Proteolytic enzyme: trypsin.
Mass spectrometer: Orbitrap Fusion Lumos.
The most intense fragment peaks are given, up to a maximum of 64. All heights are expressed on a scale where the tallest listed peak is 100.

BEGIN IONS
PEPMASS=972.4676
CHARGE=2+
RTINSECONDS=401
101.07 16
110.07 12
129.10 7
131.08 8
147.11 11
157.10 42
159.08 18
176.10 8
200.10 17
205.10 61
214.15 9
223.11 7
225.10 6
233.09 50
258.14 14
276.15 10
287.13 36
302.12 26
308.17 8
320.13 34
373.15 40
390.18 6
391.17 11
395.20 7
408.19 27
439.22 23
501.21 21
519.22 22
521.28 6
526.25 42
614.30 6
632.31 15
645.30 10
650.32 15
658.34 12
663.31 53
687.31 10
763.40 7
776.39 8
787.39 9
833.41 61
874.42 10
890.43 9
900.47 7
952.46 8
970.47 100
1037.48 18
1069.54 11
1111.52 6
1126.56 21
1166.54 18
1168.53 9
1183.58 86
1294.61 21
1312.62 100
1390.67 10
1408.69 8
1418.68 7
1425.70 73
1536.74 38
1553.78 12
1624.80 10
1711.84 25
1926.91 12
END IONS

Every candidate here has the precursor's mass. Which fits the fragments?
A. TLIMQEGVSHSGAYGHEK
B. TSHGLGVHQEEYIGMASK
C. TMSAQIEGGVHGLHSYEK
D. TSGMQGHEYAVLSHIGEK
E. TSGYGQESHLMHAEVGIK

Answer: C (TMSAQIEGGVHGLHSYEK). Count of matched b and y ions: 3 for A, 1 for B, 24 for C, 2 for D and 1 for E.

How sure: near certain
Assignments:
Imm-Q	101.07
Imm-H	110.07
y1-18	129.10
internal-SA-28	131.08
y1	147.11
internal-GV	157.10
internal-SA	159.08
internal-AQ	200.10
a2	205.10
internal-HS	225.10
b2	233.09
y2-18	258.14
y2	276.15
internal-SAQ	287.13
b3-18	302.12
internal-HGL	308.17
b3	320.13
b4-18	373.15
b4	391.17
internal-GLHS	395.20
y3	439.22
b5-18	501.21
b5	519.22
y4	526.25
b6-18	614.30
b6	632.31
y5-18	645.30
y5	663.31
y6	776.39
y7	833.41
y8-18	952.46
y8	970.47
y9	1069.54
b11	1111.52
y10	1126.56
b12	1168.53
y11	1183.58
y12-18	1294.61
y12	1312.62
y13-17	1408.69
b14	1418.68
y13	1425.70
y14-17	1536.74
y14	1553.78
y15	1624.80
y16	1711.84